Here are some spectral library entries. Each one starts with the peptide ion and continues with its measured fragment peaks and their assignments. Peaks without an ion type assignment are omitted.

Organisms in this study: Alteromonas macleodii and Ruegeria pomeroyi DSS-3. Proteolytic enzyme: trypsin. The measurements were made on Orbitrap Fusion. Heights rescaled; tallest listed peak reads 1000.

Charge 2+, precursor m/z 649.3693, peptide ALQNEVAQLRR
- 157.13 623 a2
- 175.12 1000 y1
- 185.13 302 b2
- 200.10 110 internal-AQ
- 226.08 115 internal-NE-H2O
- 242.15 113 internal-LQ
- 243.11 147 internal-QN
- 244.09 110 internal-NE
- 313.19 195 b3
- 314.19 106 y2-NH3
- 371.74 260 y6²⁺
- 372.15 123 internal-QNE
- 427.28 125 y3-NH3
- 493.28 107 y8²⁺
- 548.30 114 y9-H2O²⁺
- 548.80 258 y9-NH3²⁺
- 555.34 171 y4-NH3
- 556.27 185 b5
- 557.31 348 y9²⁺
- 613.85 212 y10²⁺
- 614.36 217 y10²⁺+i
- 626.37 538 y5-NH3
- 640.36 121 p-H2O²⁺
- 640.86 503 p-NH3²⁺
- 643.40 141 y5
- 725.44 314 y6-NH3
- 742.46 180 y6
- 854.48 218 y7-NH3
- 968.53 511 y8-NH3
- 985.55 169 y8
- 1096.58 205 y9-NH3
- 1123.62 265 b10
P(correct): 0.99

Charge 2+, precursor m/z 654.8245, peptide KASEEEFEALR
- 158.09 174 y1-NH3
- 175.12 1000 y1
- 183.11 145 b2-NH3
- 200.14 211 b2
- 271.18 119 y2-NH3
- 288.20 74 y2
- 359.24 230 y3
- 635.35 219 y5
- 645.82 154 p-H2O²⁺
- 646.31 334 p-NH3²⁺
- 764.39 295 y6
- 893.44 294 y7
- 1022.47 314 y8
- 1091.49 134 y9-H2O
- 1109.51 866 y9
- 1134.54 66 b10
- 1180.55 786 y10
P(correct): 0.99

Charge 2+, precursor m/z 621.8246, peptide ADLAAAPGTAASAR
- 157.13 22 internal-LA-CO
- 158.09 27 y1-NH3
- 175.12 219 y1
- 185.13 64 internal-LA
- 187.07 43 b2
- 201.12 21 internal-DL-CO
- 214.12 40 internal-AAA
- 229.12 36 internal-DL
- 256.16 70 internal-LAA
- 272.16 26 a3
- 282.14 24 b3-H2O
- 300.15 248 b3
- 327.16 23 internal-APGT
- 327.20 24 internal-LAAA
- 343.20 42 a4
- 353.18 30 b4-H2O
- 356.69 23 y8-H2O²⁺
- 365.69 63 y8²⁺
- 371.19 145 b4
- 398.20 35 internal-PGTAA
- 414.23 57 a5
- 424.22 24 b5-H2O
- 442.23 125 b5
- 475.26 23 y5
- 513.27 33 b6
- 633.33 52 y7
- 712.37 25 y8-H2O
- 713.36 48 y8-NH3
- 730.38 1000 y8
- 801.42 265 y9
- 872.46 276 y10
- 943.49 122 y11
P(correct): 0.99

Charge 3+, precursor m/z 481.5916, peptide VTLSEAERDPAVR
- 158.09 40 y1-NH3
- 169.10 45 internal-PA
- 171.11 34 internal-AV
- 173.13 258 a2
- 175.12 354 y1
- 183.11 66 b2-H2O
- 187.14 159 internal-TL-CO
- 201.12 175 b2
- 215.14 61 internal-TL
- 217.08 38 internal-SE
- 357.21 55 y6²⁺
- 425.25 57 y4-NH3
- 442.28 1000 y4
- 457.25 82 y8²⁺
- 521.77 54 y9²⁺
- 565.28 303 y10²⁺
- 613.32 33 y11-NH3²⁺
- 621.82 439 y11²⁺
- 663.34 33 y12-H2O²⁺
- 672.35 301 y12²⁺
- 896.46 37 y8-NH3
- 1112.54 33 y10-NH3
P(correct): 0.99

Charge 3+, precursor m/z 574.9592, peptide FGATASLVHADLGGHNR
- 175.12 675 y1
- 177.10 313 a2
- 205.10 1000 b2
- 254.15 129 internal-ASL-H2O
- 272.16 197 internal-ASL
- 276.13 190 b3
- 483.25 129 y4
- 488.74 481 y9²⁺
- 538.27 164 y10²⁺
- 540.26 268 y5
- 638.33 197 y12²⁺
- 653.35 508 y6
- 673.85 172 y13²⁺
- 724.37 201 y14²⁺
- 768.37 373 y7
- 788.40 226 y16²⁺
- 839.41 637 y8
- 976.47 786 y9
- 1075.54 311 y10
P(correct): 0.99